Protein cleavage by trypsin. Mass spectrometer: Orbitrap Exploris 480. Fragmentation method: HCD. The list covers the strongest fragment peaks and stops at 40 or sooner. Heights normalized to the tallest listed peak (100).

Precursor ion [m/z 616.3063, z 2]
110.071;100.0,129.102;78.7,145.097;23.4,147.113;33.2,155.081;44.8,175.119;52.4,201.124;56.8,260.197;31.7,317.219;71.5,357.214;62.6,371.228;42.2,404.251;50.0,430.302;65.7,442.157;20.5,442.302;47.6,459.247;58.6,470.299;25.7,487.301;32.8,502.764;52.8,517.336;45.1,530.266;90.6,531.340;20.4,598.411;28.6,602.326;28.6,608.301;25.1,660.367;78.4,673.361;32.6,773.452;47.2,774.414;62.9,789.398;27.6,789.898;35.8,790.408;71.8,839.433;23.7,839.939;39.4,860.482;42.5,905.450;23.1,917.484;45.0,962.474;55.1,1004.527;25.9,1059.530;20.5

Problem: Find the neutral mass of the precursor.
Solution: That works out to 1230.598 Da: (m/z − 1.00728) × 2.

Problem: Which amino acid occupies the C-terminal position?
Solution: Arginine [R].

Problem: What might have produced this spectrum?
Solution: TAPGMTADGIAAR, 99%

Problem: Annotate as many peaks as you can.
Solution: 530.27 -> y11(2+) | 774.41 -> y8 | 962.47 -> y10 | 175.12 -> y1 | 155.08 -> b2-H2O | 487.30 -> y5 | 673.36 -> y7 | 602.33 -> y6 | 145.10 -> a2 | 905.45 -> y9 | 1059.53 -> y11

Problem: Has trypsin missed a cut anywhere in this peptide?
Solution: The peptide contains none.

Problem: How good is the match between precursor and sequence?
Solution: The theoretical value, m/z 616.3086, yields a relative error of -3.8 ppm.